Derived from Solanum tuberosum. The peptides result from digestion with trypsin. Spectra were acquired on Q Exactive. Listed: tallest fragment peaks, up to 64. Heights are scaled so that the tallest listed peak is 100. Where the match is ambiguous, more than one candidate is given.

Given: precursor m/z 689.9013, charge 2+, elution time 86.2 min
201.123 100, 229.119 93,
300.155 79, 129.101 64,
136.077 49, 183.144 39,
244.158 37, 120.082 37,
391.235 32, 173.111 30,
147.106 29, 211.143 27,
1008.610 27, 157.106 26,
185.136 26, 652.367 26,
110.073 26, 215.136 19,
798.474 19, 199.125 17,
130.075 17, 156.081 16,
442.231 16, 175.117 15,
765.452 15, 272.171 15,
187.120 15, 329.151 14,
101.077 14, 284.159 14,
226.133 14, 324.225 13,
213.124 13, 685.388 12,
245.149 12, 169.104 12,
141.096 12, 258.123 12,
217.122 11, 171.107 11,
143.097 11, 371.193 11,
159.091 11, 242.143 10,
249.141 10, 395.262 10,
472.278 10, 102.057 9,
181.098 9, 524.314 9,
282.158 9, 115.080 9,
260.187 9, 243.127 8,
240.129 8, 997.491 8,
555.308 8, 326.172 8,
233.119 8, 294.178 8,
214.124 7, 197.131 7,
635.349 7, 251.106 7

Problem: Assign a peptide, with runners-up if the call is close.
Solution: DIAAPIIAEQIPK [0.99]

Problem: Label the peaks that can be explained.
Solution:
102.057: imm(E)
201.123: a2
229.119: b2
300.155: b3
371.193: b4
442.231: internal-IAEQ
652.367: internal-PIIAEQ
685.388: y6
765.452: b8
798.474: y7
1008.610: y9